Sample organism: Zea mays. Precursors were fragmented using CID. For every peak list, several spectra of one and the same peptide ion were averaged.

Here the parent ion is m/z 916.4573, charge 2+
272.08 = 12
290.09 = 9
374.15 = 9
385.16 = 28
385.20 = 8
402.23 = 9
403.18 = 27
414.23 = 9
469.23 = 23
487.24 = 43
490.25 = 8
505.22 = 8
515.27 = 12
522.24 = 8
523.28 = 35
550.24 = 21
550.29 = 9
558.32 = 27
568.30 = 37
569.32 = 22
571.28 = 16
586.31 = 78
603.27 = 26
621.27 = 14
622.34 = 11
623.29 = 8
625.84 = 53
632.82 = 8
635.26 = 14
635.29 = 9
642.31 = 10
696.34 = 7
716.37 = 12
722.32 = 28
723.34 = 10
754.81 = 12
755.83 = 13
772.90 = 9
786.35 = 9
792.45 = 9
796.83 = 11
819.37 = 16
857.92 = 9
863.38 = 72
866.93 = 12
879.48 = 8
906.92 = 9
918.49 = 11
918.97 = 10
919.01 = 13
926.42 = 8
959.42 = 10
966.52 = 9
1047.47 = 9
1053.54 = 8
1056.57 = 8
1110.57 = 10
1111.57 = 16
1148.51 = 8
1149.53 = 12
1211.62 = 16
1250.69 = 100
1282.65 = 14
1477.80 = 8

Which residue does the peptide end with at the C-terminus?
Lysine (K)

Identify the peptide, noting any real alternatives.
{"DSSLFATGSSSGIVNVYK": "99%"}

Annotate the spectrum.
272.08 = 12 b3-H2O
290.09 = 9 b3
374.15 = 9 unknown
385.16 = 28 b4-H2O
385.20 = 8 unknown
402.23 = 9 unknown
403.18 = 27 b4
414.23 = 9 unknown
469.23 = 23 unknown
487.24 = 43 unknown
490.25 = 8 unknown
505.22 = 8 unknown
515.27 = 12 unknown
522.24 = 8 a5
523.28 = 35 y4
550.24 = 21 b5
550.29 = 9 unknown
558.32 = 27 unknown
568.30 = 37 unknown
569.32 = 22 unknown
571.28 = 16 unknown
586.31 = 78 unknown
603.27 = 26 b6-H2O
621.27 = 14 b6
622.34 = 11 y5
623.29 = 8 unknown
625.84 = 53 unknown
632.82 = 8 y13-H2O++
635.26 = 14 unknown
635.29 = 9 unknown
642.31 = 10 unknown
696.34 = 7 unknown
716.37 = 12 unknown
722.32 = 28 b7
723.34 = 10 unknown
754.81 = 12 unknown
755.83 = 13 unknown
772.90 = 9 unknown
786.35 = 9 unknown
792.45 = 9 y7
796.83 = 11 unknown
819.37 = 16 unknown
857.92 = 9 unknown
863.38 = 72 unknown
866.93 = 12 unknown
879.48 = 8 y8
906.92 = 9 unknown
918.49 = 11 unknown
918.97 = 10 unknown
919.01 = 13 unknown
926.42 = 8 unknown
959.42 = 10 unknown
966.52 = 9 y9
1047.47 = 9 unknown
1053.54 = 8 y10
1056.57 = 8 unknown
1110.57 = 10 y11
1111.57 = 16 unknown
1148.51 = 8 unknown
1149.53 = 12 unknown
1211.62 = 16 y12
1250.69 = 100 unknown
1282.65 = 14 y13
1477.80 = 8 unknown

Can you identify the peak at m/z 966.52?
m/z 966.52 is due to y9, that is, the last 9 residues (SSGIVNVYK), charge 1+.

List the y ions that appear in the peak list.
y4, y5, y7, y8, y9, y10, y11, y12 and y13.

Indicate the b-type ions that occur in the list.
b3, b4, b5, b6 and b7.